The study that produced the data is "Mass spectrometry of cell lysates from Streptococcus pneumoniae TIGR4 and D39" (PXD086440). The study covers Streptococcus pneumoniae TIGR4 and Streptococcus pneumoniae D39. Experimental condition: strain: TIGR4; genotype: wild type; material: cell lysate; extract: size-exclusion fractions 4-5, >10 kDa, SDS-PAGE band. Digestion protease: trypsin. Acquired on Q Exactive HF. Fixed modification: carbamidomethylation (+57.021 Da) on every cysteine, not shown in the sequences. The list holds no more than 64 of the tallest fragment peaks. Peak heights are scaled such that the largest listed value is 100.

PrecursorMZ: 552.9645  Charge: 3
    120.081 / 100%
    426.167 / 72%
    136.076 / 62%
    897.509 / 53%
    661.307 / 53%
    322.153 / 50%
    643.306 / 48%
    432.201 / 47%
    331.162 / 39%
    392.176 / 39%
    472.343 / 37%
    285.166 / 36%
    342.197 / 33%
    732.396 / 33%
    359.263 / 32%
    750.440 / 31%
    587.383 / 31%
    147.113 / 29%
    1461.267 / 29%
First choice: RQM(+15.99)QTVFYDILVK (prob. 0.99)
Mods: oxidation on M3
Precursor error: +0.7 ppm
Source protein: Isoleucine--tRNA ligase (ileS, Q04JB0)
Neutral mass: 1655.872 Da
Stretches of unproven order: R1-Q2, Q4-T5, L11-V12
Annotation: immonium F = 120.081, immonium Y = 136.076, y1 = 147.113, b2 = 285.166, b5-H2O++ = 322.153, b5++ = 331.162, y3 = 359.263, int. FYD = 426.167, b3 = 432.201, y4 = 472.343, y5 = 587.383, b5-H2O = 643.306, b5 = 661.307, y6 = 750.440, y7 = 897.509